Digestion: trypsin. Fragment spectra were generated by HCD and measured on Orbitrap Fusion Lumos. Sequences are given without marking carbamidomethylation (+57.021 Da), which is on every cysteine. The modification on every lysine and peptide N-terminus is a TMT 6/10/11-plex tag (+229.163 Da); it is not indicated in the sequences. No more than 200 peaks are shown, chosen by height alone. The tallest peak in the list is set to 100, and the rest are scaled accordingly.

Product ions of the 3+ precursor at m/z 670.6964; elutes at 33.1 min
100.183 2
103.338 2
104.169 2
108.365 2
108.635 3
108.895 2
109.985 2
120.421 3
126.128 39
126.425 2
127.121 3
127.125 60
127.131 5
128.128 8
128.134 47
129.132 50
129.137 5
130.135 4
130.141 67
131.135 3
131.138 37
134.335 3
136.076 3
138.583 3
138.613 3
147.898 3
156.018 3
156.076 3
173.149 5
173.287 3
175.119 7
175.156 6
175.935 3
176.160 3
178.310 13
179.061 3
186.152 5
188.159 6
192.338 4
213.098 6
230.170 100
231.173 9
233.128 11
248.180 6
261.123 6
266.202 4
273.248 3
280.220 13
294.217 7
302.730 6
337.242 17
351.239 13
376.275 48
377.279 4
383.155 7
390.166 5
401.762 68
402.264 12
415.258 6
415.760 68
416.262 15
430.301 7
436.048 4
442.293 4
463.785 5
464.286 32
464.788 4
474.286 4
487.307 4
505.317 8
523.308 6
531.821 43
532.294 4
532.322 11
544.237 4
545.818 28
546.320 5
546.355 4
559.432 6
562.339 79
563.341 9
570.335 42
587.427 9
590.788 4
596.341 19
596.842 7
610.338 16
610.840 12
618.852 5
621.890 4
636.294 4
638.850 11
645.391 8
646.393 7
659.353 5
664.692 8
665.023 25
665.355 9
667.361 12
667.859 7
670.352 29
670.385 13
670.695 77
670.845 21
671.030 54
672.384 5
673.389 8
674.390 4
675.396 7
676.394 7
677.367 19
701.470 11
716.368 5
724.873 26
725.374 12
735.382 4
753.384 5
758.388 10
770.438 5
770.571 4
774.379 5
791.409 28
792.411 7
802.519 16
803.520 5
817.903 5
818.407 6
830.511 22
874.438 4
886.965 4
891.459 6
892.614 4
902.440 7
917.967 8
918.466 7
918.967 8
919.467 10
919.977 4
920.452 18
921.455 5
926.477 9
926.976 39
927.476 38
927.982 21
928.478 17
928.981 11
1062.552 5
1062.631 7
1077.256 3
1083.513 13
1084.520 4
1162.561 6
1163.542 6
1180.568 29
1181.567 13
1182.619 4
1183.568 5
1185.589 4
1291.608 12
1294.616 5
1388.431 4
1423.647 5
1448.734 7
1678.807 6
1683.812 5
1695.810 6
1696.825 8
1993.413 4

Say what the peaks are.
  376.28 y1
  505.32 y2
  562.34 y3
  677.37 y4
  791.41 y5
  920.45 y6
  1083.51 y7
  1180.57 y8
  590.79 y8++
  1423.65 y10
  587.43 b1
  294.22 b1++
  701.47 b2
  351.24 b2++
  830.51 b3
  415.76 b3++
  464.29 b4++
  545.82 b5++
  610.34 b6++
  667.36 b7++
  1448.73 b8
  724.87 b8++
  753.38 b9++
  817.90 b10++
  487.31 y2-H2O
  659.35 y4-H2O
  774.38 y5-NH3
  902.44 y6-H2O
  1162.56 y8-H2O
  1163.54 y8-NH3
  1291.61 y9-H2O
  559.43 a1
  802.52 a3
  664.69 parent-H2O+++
  665.02 parent-NH3+++
  670.70 parent+++
  233.13 int PY-CO
  261.12 int PY
  390.17 int EPY
  136.08 imm Y
  230.17 intact tag
  126.13 reporter ion
  127.12 reporter ion
  127.13 reporter ion
  127.13 reporter ion
  128.13 reporter ion
  128.13 reporter ion
  129.13 reporter ion
  129.14 reporter ion
  130.14 reporter ion
  130.14 reporter ion
  131.14 reporter ion
  131.14 reporter ion
  231.17 intact tag 13C
  377.28 y1 13C
  416.26 b3++ 13C
  464.79 b4++ 13C
  546.32 b5++ 13C
  563.34 y3 13C
  610.84 b6++ 13C
  665.36 parent-NH3+++ 13C
  667.86 b7++ 13C
  671.03 parent+++ 13C
  725.37 b8++ 13C
  792.41 y5 13C
  803.52 a3 13C
  818.41 b10++ 13C
  921.46 y6 13C
  1084.52 y7 13C
  1181.57 y8 13C

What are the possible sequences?
* KNEPYENDGEK: 99%

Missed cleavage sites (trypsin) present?
After K1; 1 in total.

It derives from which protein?
Phosphatidylinositol transfer protein beta isoform (Pitpnb, P53811), residues 44 to 54.